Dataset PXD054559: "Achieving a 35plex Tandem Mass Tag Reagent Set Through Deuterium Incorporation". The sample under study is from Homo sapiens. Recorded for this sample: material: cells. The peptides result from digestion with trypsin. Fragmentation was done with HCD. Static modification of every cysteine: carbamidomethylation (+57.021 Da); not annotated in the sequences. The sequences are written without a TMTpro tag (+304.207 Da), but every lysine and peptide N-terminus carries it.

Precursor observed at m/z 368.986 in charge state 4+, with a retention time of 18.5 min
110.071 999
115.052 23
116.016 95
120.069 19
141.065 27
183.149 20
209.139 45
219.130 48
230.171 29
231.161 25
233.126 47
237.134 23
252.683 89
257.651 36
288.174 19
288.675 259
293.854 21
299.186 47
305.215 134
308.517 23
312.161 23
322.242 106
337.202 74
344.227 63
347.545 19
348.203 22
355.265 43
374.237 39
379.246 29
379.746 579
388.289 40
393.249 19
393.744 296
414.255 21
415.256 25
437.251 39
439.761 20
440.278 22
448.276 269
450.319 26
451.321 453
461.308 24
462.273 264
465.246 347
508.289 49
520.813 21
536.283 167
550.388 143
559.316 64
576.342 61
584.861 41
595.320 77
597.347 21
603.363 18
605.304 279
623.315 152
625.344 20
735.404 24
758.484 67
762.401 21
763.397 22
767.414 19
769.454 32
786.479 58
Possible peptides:
#1 RDPLHVK | confident, 99%
Chemical formula: C54[13C]14H115N15[15N]4O16; Theoretical neutral mass: 1471.9120 Da; Bond coverage: 6 of 6; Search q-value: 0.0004; Protein: NAD(P)H oxidoreductase RTN4IP1, mitochondrial (RTN4IP1, Q8WWV3); Protein positions: 103-109; Taxon: Homo sapiens; Observed mass: 1471.915 Da
Ion assignments:
- 110.071: imm(H)
- 451.321: y(1)
- 393.744: b(4)^2+
- 462.273: b(5)^2+
- 288.675: b(2)^2+
- 550.388: y(2)
- 305.215: tag ion
- 337.202: b(3)^2+
- 758.484: a(4)
- 559.316: b(2)-NH3
- 344.227: y(3)^2+
- 576.342: b(2)
- 786.479: b(4)
- 209.139: internal-HV-CO
- 769.454: b(4)-NH3
- 231.161: b(1)^2+
- 237.134: internal-HV
- 308.517: b(5)^3+
- 348.203: internal-PLH